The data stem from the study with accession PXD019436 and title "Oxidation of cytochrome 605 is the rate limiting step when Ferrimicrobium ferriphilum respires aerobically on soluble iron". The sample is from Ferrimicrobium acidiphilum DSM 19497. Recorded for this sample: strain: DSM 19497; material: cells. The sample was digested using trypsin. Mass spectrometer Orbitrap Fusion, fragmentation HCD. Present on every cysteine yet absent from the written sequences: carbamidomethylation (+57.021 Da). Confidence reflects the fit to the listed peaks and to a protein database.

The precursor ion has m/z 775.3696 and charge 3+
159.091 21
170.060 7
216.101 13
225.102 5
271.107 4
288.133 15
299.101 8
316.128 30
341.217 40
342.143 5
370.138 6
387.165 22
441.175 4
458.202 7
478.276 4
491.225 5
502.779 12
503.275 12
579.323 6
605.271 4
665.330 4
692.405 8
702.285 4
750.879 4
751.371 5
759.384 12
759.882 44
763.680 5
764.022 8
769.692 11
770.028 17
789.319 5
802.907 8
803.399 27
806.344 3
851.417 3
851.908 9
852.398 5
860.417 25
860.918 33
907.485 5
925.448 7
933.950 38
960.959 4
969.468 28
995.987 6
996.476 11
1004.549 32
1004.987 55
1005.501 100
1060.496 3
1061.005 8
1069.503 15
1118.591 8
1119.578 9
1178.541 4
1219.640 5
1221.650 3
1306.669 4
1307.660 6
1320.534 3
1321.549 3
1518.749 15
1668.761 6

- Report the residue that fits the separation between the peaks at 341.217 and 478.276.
  Gap of 137.059 observed, consistent with residue mass 137.059 for histidine (H).

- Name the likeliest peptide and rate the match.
  WEAAFNSPN[Deamidated]STNPSQLTHPPK
Estimated probability: 90%
Also possible: none found

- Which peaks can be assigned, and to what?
  341.217 → y3+
478.276 → y4+
579.323 → y5+
692.405 → y6+
1004.549 → y9+
502.779 → y9++
1118.591 → y10+
1219.640 → y11+
1306.669 → y12+
1518.749 → y14+
759.882 → y14++
803.399 → y15++
860.417 → y16++
933.950 → y17++
969.468 → y18++
1004.987 → y19++
1069.503 → y20++
316.128 → b2+
387.165 → b3+
458.202 → b4+
605.271 → b5+
806.344 → b7+
1320.534 → b12+
750.879 → y14-H2O++
751.371 → y14-NH3++
851.417 → y16-H2O++
851.908 → y16-NH3++
960.959 → y18-NH3++
995.987 → y19-H2O++
996.476 → y19-NH3++
1060.496 → y20-H2O++
702.285 → b6-NH3+
789.319 → b7-NH3+
288.133 → a2+
769.692 → parent-NH3+++
159.091 → W immonium
503.275 → y9++ 13C
770.028 → parent-NH3+++ 13C
860.918 → y16++ 13C
1061.005 → y20-H2O++ 13C